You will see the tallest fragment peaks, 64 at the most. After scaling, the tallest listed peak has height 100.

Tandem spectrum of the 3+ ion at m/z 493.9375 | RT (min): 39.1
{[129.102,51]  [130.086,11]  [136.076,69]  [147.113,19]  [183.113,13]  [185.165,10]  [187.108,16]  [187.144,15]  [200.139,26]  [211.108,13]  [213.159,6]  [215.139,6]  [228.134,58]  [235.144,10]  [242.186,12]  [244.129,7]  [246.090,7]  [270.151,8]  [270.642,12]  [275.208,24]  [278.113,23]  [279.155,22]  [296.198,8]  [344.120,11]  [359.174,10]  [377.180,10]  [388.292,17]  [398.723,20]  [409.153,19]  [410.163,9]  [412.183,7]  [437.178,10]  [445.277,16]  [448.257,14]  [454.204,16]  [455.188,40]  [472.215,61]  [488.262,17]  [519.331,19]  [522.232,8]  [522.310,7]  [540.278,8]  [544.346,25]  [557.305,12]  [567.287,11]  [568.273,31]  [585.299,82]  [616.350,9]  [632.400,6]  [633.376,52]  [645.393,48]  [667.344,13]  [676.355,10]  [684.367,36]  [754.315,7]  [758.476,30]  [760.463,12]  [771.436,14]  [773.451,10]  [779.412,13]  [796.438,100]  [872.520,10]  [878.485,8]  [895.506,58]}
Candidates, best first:
* KDGNGIVYNMLKK - 99%
Formula: C65H110N18O19S; Source protein: Alpha-N-acetylgalactosaminide alpha-2,6-sialyltransferase 3 (ST6GALNAC3, Q8NDV1); Protein positions: 163-175; Order not fixed by the main ion series: G3-G5
Interpreted peaks:
y6 796.438
b6 585.299
Imm-Y 136.076
b5 472.215
y7 895.506
y5 633.376
y1-H2O 129.102
b5-NH3 455.188
b7 684.367
b6-NH3 568.273
y2 275.208
int YN 278.113
y6^2+ 398.723
int YNM 409.153
y4 519.331
y1 147.113
y3 388.292
precursor-NH3^3+ 488.262
b5-H2O 454.204
y7^2+ 448.257
b12^2+ 667.344
y6-NH3 779.412
int LK 242.186
a6 557.305
int DGNG 344.120
b6-H2O 567.287
y1-NH3 130.086
int NML 359.174
y12^2+ 676.355
int IV-CO 185.165
int VYN 377.180
y5-NH3 616.350
y7-NH3 878.485
int NM 246.090
b2 244.129
int IV 213.159

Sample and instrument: Sample species: Homo sapiens. Proteins were subjected to digestion with trypsin. Method used for fragmentation: HCD.